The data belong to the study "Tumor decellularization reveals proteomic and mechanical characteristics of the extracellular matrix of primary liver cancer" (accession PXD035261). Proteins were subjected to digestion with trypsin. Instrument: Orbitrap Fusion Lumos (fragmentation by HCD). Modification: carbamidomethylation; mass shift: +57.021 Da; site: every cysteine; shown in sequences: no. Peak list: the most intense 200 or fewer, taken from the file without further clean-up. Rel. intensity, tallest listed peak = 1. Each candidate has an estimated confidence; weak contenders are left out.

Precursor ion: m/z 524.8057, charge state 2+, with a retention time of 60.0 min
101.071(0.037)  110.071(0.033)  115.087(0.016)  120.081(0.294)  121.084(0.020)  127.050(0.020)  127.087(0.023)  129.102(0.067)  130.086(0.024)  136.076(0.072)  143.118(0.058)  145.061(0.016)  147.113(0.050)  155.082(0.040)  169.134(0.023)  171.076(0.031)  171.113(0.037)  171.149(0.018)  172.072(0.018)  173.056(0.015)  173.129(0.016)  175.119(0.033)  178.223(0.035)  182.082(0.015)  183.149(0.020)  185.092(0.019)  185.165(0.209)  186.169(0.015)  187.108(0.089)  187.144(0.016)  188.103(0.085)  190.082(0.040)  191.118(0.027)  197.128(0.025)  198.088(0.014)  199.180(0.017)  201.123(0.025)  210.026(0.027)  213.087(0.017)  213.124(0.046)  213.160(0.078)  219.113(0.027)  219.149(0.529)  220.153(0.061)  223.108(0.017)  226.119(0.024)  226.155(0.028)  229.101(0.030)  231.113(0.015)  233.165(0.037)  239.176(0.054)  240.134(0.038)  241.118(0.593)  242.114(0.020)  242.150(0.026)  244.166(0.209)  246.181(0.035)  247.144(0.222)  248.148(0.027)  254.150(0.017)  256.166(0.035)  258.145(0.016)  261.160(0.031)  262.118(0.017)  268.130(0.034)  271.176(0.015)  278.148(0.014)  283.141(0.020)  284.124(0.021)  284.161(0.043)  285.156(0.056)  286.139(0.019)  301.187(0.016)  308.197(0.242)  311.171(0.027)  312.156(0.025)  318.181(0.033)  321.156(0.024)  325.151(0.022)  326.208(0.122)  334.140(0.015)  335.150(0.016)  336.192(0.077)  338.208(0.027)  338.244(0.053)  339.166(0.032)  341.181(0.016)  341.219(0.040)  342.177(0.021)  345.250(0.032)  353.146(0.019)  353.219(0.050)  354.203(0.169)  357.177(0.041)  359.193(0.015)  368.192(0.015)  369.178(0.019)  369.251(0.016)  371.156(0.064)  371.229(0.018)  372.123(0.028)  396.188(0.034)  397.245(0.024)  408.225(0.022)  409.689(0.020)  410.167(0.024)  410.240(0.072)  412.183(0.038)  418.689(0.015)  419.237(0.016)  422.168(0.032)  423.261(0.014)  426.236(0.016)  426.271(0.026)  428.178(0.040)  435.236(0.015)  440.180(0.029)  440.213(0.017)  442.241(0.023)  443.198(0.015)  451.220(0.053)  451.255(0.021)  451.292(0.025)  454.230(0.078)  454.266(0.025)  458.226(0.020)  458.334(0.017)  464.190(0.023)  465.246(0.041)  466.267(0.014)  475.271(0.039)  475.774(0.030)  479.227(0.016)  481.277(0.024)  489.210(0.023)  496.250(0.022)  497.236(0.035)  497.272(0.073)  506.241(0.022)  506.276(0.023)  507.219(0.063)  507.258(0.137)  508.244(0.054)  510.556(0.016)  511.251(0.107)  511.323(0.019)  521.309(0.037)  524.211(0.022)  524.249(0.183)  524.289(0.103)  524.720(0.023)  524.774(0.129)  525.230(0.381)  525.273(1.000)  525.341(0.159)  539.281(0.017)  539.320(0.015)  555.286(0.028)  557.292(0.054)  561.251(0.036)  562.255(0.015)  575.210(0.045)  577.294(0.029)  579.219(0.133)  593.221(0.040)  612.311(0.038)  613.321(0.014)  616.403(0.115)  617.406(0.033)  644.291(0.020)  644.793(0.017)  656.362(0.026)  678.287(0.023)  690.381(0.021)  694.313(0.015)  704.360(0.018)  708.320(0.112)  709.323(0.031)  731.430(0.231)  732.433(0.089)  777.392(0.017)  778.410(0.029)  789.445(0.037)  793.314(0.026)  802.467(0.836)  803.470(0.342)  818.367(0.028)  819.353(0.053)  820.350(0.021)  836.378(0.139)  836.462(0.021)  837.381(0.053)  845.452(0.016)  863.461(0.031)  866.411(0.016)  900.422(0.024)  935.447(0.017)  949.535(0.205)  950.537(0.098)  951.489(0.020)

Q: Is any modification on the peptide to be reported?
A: Yes, list deamidation on N4.

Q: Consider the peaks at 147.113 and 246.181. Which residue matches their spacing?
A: Subtraction gives 99.068, which matches the residue mass of valine (V) (99.068).

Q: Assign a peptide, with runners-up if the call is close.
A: VFAN(deam)GTLVVK
Assignment confidence: high, 99%

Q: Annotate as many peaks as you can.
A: 147.11 y1; 246.18 y2; 345.25 y3; 458.33 y4; 616.40 y6; 731.43 y7; 802.47 y8; 949.54 y9; 475.27 y9 2+; 247.14 b2; 318.18 b3; 704.36 b7; 129.10 y1-H2O; 130.09 y1-NH3; 466.27 y9-H2O 2+; 219.15 a2; 334.14 int FAN(deam); 371.23 int GTLV; 120.08 immonium F; 121.08 immonium F 13C; 220.15 a2 13C; 248.15 b2 13C; 475.77 y9 2+ 13C; 617.41 y6 13C; 732.43 y7 13C; 803.47 y8 13C; 950.54 y9 13C

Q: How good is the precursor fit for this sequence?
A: The calculated value is m/z 524.8055, and the resulting error is +0.4 ppm.